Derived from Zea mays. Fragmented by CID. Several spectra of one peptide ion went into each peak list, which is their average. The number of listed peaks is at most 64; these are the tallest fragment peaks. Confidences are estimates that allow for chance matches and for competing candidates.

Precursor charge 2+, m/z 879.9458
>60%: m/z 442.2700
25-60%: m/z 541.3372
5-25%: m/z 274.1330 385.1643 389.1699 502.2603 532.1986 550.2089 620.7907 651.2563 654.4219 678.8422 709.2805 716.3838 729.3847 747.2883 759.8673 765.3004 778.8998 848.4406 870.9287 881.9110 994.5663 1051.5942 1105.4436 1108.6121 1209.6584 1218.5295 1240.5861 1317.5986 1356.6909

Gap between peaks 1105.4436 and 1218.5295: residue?
The difference is 113.0859, which corresponds to leucine or isoleucine (L/I), residue mass 113.0841.

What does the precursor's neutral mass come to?
(m/z − 1.00728) × 2 = 1757.877 Da.

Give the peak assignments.
b4-H2O	385.1643
y4	442.2700
b5-H2O	532.1986
y5	541.3372
b5	550.2089
b6	651.2563
y6	654.4219
y13 2+	678.8422
b8-H2O	747.2883
b8	765.3004
y15 2+	778.8998
precursor-H2O 2+	870.9287
y9	994.5663
y10	1051.5942
b11	1105.4436
y11	1108.6121
y12	1209.6584
b12	1218.5295
b13	1317.5986
y13	1356.6909

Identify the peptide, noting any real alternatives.
DSTVM(+15.99)TGGPGWIVPLGR
Estimated probability: 0.99

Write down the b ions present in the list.
b5, b6, b8, b11, b12 and b13.

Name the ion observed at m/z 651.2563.
The ion observed at m/z 651.2563 is b6. It represents the first 6 residues (DSTVMT), charge 1+.